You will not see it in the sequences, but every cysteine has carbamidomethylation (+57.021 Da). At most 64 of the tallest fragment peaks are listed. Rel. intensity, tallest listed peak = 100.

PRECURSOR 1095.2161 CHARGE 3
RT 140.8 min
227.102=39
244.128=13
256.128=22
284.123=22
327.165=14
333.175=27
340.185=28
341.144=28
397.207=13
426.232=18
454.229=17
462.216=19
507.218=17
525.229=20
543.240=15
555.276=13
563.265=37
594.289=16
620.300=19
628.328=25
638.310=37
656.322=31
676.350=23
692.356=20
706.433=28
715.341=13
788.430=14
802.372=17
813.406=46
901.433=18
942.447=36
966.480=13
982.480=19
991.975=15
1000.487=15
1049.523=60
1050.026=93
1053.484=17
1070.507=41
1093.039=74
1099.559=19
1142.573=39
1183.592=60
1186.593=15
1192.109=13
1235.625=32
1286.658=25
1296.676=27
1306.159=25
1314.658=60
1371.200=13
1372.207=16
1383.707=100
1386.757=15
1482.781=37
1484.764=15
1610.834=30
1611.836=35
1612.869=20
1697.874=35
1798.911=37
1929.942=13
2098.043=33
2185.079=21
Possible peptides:
- TTGGPELGTSVVSPAMTSGAVSLLQEHLTEGEK | firm, 99%
Molecular formula: C139H231N37O52S | Calculated mass: 3282.6290 Da | Matched intensity: 80% | Backbone bonds with an ion: 22 of 32 | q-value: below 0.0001 | Organism: Sparus aurata | Measured neutral mass: 3282.626 Da | Stretches of unproven order: T1-E6, G8-T9, P14-A15, G19-A20, G31-K33
Assignments:
int(PE)	227.10
int(SPA)	256.13
int(GPE)	284.12
y3	333.18
int(PEL)	340.19
int(GGPE)	341.14
int(GPEL)	397.21
y4	462.22
b6-H2O	525.23
b6	543.24
y5	563.27
a7	628.33
b7-H2O	638.31
b7	656.32
y6	676.35
y12++	692.36
y7	813.41
y8	942.45
b11-H2O	982.48
b11	1000.49
y20++	1049.52
y20++ M+1	1050.03
y9-NH3	1053.48
y9	1070.51
y21++	1093.04
b12	1099.56
y22++	1142.57
y10	1183.59
b13	1186.59
y23++	1192.11
y24++	1235.63
y11	1296.68
y26++	1314.66
y27++	1371.20
y12	1383.71
y13	1482.78
y15	1610.83
y15 M+1	1611.84
y16	1697.87
y17	1798.91
y18	1929.94
y20	2098.04
y21	2185.08

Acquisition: Species of origin: Sparus aurata. Peptides were produced with trypsin as the protease. MS/MS acquired on Q Exactive.